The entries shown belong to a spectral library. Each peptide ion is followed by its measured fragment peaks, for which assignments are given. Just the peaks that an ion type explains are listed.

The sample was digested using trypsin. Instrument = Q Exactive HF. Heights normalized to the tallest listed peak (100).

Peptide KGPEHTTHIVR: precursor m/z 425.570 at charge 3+
102.056=20 [Imm-E]
110.072=100 [Imm-H]
112.087=10 [Imm-R-NH3]
158.092=12 [y1-NH3+]
169.097=11 [b2-NH3+]
175.119=86 [y1+]
262.668=20 [y4++]
266.113=4 [GPE-H2O internal]
266.629=4 [b5-NH3++]
274.188=23 [y2+]
284.123=4 [GPE internal]
313.192=9 [y5++]
363.719=4 [y6++]
363.865=4 [y9+++]
387.271=33 [y3+]
419.568=12 [parent-H2O+++]
419.899=15 [parent-NH3+++]
421.184=4 [GPEH internal]
423.244=25 [y7-H2O++]
432.247=27 [y7++]
487.764=8 [y8-H2O++]
524.335=38 [y4+]
545.295=15 [y9++]
564.801=24 [y10-H2O++]
573.807=48 [y10++]
625.379=41 [y5+]
726.428=45 [y6+]
845.466=4 [y7-H2O+]
863.486=19 [y7+]
992.523=12 [y8+]
Match confidence: 0.99

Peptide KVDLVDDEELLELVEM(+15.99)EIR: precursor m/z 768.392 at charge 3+
158.093=2 [y1-NH3+]
175.119=27 [y1+]
185.165=11 [LV-CO internal]
187.107=2 [VD-CO internal]
199.181=7 [LL-CO internal]
200.176=2 [a2+]
201.124=7 [DL-CO internal]
211.144=5 [b2-NH3+]
213.160=7 [LV internal]
215.103=3 [VD internal]
215.139=16 [EL-CO internal]
227.175=5 [LL internal]
229.118=8 [DL internal]
231.061=2 [DD internal]
243.134=24 [EL internal]
277.086=2 [EM(+15.99) internal]
288.203=30 [y2+]
328.186=5 [VDL internal]
343.198=7 [b3+]
356.218=7 [ELL internal]
360.104=6 [DDE internal]
374.119=3 [DEE internal]
396.702=2 [y6++]
417.245=13 [y3+]
453.240=3 [y7++]
456.282=6 [b4+]
489.146=8 [DDEE internal]
500.284=21 [y4-CH4SO+]
522.248=5 [b9++]
527.357=3 [a5+]
555.352=20 [b5+]
564.283=22 [y4+]
578.789=6 [b10++]
629.326=49 [y5-CH4SO+]
670.381=12 [b6+]
675.313=6 [y5-H2O+]
693.324=68 [y5+]
728.396=55 [y6-CH4SO+]
785.406=12 [b7+]
792.394=65 [y6+]
841.479=47 [y7-CH4SO+]
905.479=47 [y7+]
914.448=22 [b8+]
970.521=54 [y8-CH4SO+]
1015.490=7 [a9+]
1016.501=13 [y8-H2O+]
1025.478=6 [b9-H2O+]
1034.521=46 [y8+]
1043.491=100 [b9+]
1079.528=2 [y18-NH3++]
1083.604=18 [y9-CH4SO+]
1128.587=12 [a10+]
1138.560=9 [b10-H2O+]
1147.606=17 [y9+]
1156.575=84 [b10+]
1269.666=15 [b11+]
1398.698=31 [b12+]
1511.785=3 [b13+]
Match confidence: 0.99

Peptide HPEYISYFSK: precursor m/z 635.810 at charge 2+
101.108=3 [Imm-K]
102.056=8 [Imm-E]
110.072=100 [Imm-H]
120.081=64 [Imm-F]
129.103=65 [y1-H2O+]
130.087=31 [y1-NH3+]
136.076=55 [Imm-Y]
147.113=47 [y1+]
173.129=8 [IS-CO internal]
183.113=6 [IS-H2O internal]
199.109=16 [PE-CO internal]
201.124=40 [IS internal]
216.134=14 [y2-H2O+]
227.103=23 [PE internal]
234.145=42 [y2+]
235.120=40 [b2+]
251.103=3 [SY internal]
293.114=3 [EY internal]
346.149=27 [b3-H2O+]
381.213=17 [y3+]
390.166=20 [PEY internal]
503.251=6 [PEYI internal]
544.277=6 [y4+]
567.281=7 [y9++]
590.284=5 [PEYIS internal]
626.806=19 [parent-H2O++]
631.308=16 [y5+]
709.330=13 [b6-H2O+]
727.343=8 [b6+]
744.397=5 [y6+]
872.398=17 [b7-H2O+]
890.411=6 [b7+]
907.458=18 [y7+]
1019.467=5 [b8-H2O+]
1036.492=10 [y8+]
1133.550=18 [y9+]
Match confidence: 0.99